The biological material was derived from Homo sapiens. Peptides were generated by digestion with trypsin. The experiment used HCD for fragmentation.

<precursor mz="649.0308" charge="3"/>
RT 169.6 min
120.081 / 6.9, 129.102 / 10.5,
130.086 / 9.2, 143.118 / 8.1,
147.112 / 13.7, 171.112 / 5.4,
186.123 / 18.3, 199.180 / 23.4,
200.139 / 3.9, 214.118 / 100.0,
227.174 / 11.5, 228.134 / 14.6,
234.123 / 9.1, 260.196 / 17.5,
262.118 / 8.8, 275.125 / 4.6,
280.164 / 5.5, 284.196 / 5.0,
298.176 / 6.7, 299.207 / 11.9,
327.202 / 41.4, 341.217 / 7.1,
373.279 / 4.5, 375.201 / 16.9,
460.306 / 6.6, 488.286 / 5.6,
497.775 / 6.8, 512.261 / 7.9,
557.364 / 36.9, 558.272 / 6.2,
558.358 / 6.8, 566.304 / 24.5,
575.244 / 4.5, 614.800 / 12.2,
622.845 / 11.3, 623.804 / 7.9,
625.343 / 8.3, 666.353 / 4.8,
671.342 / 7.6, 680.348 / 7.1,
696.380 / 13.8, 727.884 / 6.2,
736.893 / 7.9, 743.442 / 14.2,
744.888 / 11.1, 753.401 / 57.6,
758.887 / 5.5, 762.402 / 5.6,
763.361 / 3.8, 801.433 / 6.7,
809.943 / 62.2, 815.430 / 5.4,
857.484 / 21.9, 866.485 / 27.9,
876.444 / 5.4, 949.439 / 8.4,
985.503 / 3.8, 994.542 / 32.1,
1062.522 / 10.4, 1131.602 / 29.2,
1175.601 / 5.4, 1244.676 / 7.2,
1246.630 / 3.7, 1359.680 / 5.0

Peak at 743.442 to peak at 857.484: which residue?
Taking the difference yields 114.042, in agreement with asparagine (N), residue mass 114.043.

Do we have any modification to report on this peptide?
Yes, modified as follows: carbamylation on the N-terminus.

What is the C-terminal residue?
K = lysine.

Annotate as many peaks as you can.
y1 +K (147.112), y2 +L (260.196), y3 +L (373.279), y5 +PS (557.364), y6 +W (743.442), y7 +N (857.484), y8 +H (994.542), y8(2+) (497.775), y9 +H (1131.602), y9(2+) (566.304), y10 +I (1244.676), y10(2+) (622.845), y11(2+) +F (696.380), y12(2+) +N (753.401), y13(2+) +I (809.943), y14(2+) +L (866.485), b2 +[+43.0058]-GL (214.118), b3 +L (327.202), y1-18 (129.102), y1-17 (130.086), y12-17(2+) (744.888), y13-17(2+) (801.433), a2 (186.123), a3 (299.207), int(LL-28) (199.180), int(IN-28) (200.139), int(LL) (227.174), int(IN) (228.134), int(NF-28) (234.123), int(NF) (262.118), int(HH) (275.125), int(PSL-18) (280.164), int(PSL) (298.176), int(LIN) (341.217), int(INF) (375.201), int(LINF) (488.286), int(NFIH) (512.261), int(HHNW) (575.244), imm(F) (120.081)

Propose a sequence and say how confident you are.
[+43.0058]-GLLINFIHHNWPSLLK 0.99

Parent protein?
DNA topoisomerase 2-beta (TOP2B, Q02880), residues 572 to 587.

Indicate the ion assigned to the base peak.
m/z 214.118 represents b2, namely the first 2 residues (GL), charge 1+.

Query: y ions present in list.
y1, y2, y3, y5, y6, y7, y8, y9, y10, y11, y12, y13 and y14.